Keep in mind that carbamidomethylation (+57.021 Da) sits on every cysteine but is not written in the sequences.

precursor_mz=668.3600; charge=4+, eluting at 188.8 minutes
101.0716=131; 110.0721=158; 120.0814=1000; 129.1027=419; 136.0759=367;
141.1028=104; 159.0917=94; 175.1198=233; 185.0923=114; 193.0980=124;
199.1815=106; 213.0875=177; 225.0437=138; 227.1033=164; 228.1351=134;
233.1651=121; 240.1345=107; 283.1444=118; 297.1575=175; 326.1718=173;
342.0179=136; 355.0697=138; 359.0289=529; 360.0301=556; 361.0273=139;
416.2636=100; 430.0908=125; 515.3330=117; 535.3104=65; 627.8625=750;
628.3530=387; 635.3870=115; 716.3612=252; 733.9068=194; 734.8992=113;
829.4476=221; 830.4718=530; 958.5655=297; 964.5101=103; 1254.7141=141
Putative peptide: DKFPEVIIN[Deamidated]FPDPAQKSDIVQLR
Reliability: 0.85
Elemental formula: C122H192N30O37 | Calculated monoisotopic mass: 2669.4065 Da | Precursor mass error: +1.7 ppm | Intensity explained: 55% | Bonds covered: 10 of 22 | Protein match: Vigilin (HDLBP, Q00341) | Neutral mass: 2669.411 Da | Order not shown by the fragments: D1-V6, I8-F10, P11-D12, P13-Q15, D18-I19, Q21-L22
Fragment ions: {"imm Q": 101.0716, "imm F": 120.0814, "y1": 175.1198, "int(PD-CO)": 185.0923, "int(PD)": 213.0875, "b2-NH3": 227.1033, "int(VQ)": 228.1351, "int(PAQ)": 297.1575, "int(PEV)": 326.1718, "y3": 416.2636, "y4": 515.3330, "y9-NH3(2+)": 535.3104, "y11(2+)": 627.8625, "b6": 716.3612, "y13(2+)": 733.9068, "b7": 829.4476, "y7": 830.4718, "y8": 958.5655, "b17(2+)": 964.5101, "y11": 1254.7141}

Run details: Organism of origin: Homo sapiens. Conditions of this sample: material: primary fibroblasts; treatment: untreated control; extract: nuclear protein fraction; method: LC-MS/MS Q Exactive, data-dependent, label-free. Protein digestion was performed with trypsin. Ions fragmented via HCD.